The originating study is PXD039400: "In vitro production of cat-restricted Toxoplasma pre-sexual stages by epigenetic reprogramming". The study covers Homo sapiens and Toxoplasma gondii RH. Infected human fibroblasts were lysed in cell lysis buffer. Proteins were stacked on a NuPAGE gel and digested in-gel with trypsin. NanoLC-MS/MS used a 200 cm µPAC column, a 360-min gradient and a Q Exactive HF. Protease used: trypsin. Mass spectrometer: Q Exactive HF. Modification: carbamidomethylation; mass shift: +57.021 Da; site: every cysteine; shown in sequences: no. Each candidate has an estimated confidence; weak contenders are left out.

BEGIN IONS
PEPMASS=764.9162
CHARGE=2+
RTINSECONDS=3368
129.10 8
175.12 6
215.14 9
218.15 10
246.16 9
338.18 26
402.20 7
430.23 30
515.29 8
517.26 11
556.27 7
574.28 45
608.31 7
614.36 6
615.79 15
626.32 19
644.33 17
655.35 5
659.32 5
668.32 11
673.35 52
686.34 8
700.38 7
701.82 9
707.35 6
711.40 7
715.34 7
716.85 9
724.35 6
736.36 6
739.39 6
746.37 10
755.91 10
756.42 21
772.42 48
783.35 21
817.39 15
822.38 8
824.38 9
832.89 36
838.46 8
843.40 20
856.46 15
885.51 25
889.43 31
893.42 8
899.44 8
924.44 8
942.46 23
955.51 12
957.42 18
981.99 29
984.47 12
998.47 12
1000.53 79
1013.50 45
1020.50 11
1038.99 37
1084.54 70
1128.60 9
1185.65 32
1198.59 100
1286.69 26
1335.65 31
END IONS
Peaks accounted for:
ion	m/z
y2	218.15
y4	430.23
y5	517.26
y6	574.28
y7	673.35
y8	772.42
y9	885.51
y10	1000.53
y12	1185.65
y13	1286.69
y1-H2O	129.10
y6-H2O	556.27
y7-H2O	655.35
b6-H2O	626.32
a2	215.14
precursor-H2O(2+)	755.91
internal TGKD	402.20
Putative peptide: ELTGKDIVVGSPDAK
Confidence: 0.99
Other candidates: none
Mods: none
Molecular formula: C66H113N17O24
Precursor mass error: +2.2 ppm
Explained intensity: 34%
Bond coverage: 10 of 14
Stretches of unproven order: E1-L2, G4-K5, P12-D13, A14-K15